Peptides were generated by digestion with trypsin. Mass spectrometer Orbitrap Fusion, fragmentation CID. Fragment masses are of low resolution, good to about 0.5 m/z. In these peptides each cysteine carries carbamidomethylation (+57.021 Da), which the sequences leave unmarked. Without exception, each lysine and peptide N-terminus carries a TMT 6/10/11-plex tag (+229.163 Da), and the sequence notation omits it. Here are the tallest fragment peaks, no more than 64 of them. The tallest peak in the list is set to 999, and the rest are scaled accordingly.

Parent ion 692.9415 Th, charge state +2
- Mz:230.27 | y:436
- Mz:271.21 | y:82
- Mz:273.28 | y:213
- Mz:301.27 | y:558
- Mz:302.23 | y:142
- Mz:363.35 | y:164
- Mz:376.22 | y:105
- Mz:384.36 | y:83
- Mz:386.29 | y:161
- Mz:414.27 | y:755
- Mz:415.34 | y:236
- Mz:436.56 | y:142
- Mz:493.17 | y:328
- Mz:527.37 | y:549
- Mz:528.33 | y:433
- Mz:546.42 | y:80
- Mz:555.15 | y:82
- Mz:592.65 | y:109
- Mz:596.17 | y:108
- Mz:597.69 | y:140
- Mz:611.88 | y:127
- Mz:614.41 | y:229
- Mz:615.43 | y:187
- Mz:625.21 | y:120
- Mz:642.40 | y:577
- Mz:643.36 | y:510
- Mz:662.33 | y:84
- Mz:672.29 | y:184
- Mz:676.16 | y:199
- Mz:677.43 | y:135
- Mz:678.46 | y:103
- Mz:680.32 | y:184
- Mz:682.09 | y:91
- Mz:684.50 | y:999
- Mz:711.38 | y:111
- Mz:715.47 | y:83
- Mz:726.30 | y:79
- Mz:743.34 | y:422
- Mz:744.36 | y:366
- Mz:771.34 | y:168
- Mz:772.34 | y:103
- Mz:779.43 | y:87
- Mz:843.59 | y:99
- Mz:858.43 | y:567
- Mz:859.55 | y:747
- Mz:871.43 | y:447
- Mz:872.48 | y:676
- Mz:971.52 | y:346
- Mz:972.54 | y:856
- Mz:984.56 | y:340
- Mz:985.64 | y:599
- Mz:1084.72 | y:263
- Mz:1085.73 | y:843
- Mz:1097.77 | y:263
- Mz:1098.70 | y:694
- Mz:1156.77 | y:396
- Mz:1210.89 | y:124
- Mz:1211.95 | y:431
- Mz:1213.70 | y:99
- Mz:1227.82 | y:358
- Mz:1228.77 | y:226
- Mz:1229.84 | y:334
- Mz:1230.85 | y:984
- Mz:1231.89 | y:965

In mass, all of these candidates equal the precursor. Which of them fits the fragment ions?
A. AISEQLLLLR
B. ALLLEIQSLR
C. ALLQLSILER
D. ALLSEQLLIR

ALLSEQLLIR, labeled D. b and y ions matched to peaks: 8 for A, 8 for B, 7 for C and 15 for D.

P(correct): 99%
Identified fragments: 271.21 = y2-NH3; 273.28 = a1; 301.27 = b1; 386.29 = a2; 414.27 = b2; 415.34 = b2 iso1; 527.37 = b3; 614.41 = b4; 642.40 = y5; 715.47 = a5; 726.30 = b5-NH3; 743.34 = b5; 771.34 = y6; 772.34 = y6 iso1; 858.43 = y7; 871.43 = b6; 971.52 = y8; 984.56 = b7; 1084.72 = y9; 1097.77 = b8